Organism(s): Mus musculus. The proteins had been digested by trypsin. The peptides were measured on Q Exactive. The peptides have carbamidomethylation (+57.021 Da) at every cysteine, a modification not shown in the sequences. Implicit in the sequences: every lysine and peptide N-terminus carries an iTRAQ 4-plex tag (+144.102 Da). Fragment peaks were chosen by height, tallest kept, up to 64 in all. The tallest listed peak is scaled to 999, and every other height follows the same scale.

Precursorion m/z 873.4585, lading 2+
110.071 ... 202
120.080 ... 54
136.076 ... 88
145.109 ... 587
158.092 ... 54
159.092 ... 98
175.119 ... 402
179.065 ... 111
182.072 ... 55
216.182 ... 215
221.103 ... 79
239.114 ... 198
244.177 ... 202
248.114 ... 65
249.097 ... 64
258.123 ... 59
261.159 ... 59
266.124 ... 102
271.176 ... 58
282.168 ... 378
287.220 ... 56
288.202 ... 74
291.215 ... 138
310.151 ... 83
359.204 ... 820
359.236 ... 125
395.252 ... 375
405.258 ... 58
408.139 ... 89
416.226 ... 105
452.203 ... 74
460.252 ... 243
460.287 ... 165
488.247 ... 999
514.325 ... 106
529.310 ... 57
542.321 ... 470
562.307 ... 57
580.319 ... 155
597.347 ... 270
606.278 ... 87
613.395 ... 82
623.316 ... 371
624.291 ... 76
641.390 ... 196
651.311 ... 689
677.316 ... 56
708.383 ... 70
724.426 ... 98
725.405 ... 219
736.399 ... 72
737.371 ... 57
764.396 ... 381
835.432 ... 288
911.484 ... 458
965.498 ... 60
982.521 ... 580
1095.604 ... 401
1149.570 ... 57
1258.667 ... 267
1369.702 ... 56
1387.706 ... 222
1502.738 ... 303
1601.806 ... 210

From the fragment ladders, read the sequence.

Precursor (2+) at m/z 873.4585: neutral mass 1744.902 Da.

y ions read from the C-terminal end; the starting point is water plus a proton (19.018):
y1 175.119: +156.101 = R
y2 288.202: +113.083 = L/I
y3 359.236: +71.034 = A
y4 460.287: +101.051 = T
y5 597.347: +137.060 = H
y6 725.405: +128.058 = Q
y7 911.484: +186.079 = W
y8 982.521: +71.037 = A
y9 1095.604: +113.083 = L/I
y10 1258.667: +163.063 = Y
y11 1387.706: +129.039 = E
y12 1502.738: +115.032 = D
Subtract the last y ion from the whole peptide (MH+): 243.17 = V with the terminal +144.10

The b ions, taken from the N-terminus, build up from a proton (1.007):
b1 244.177: +243.170 = V with the terminal +144.10
b2 359.204: +115.027 = D
b3 488.247: +129.043 = E
b4 651.311: +163.064 = Y
b5 764.396: +113.085 = L/I
b6 835.432: +71.036 = A
b8 1149.570: +314.138 = perhaps Q + W (order unknown)

So the match is VDEYLAWQHTALR, and its mass works out to 1744.902 Da. Caveat: nothing in these steps tells L from I.

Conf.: high
Peak identities: 175.119 (y1 +R); 288.202 (y2 +L); 359.236 (y3 +A); 460.287 (y4 +T); 597.347 (y5 +H); 725.405 (y6 +Q); 911.484 (y7 +W); 982.521 (y8 +A); 1095.604 (y9 +L); 1258.667 (y10 +Y); 1387.706 (y11 +E); 1502.738 (y12 +D); 244.177 (b1 +V); 359.204 (b2 +D); 488.247 (b3 +E); 651.311 (b4 +Y); 764.396 (b5 +L); 835.432 (b6 +A); 1149.570 (b8 +WQ); 158.092 (y1-NH3); 271.176 (y2-NH3); 580.319 (y5-NH3); 708.383 (y6-NH3); 965.498 (y8-NH3); 1369.702 (y11-H2O); 216.182 (a1); 460.252 (a3); 623.316 (a4); 736.399 (a5); 221.103 (int HT-H2O); 239.114 (int HT); 258.123 (int AW); 266.124 (int QH); 310.151 (int HTA); 408.139 (int DEY); 452.203 (int WQH); 110.071 (immonium H); 136.076 (immonium Y); 159.092 (immonium W); 145.109 (tag ion)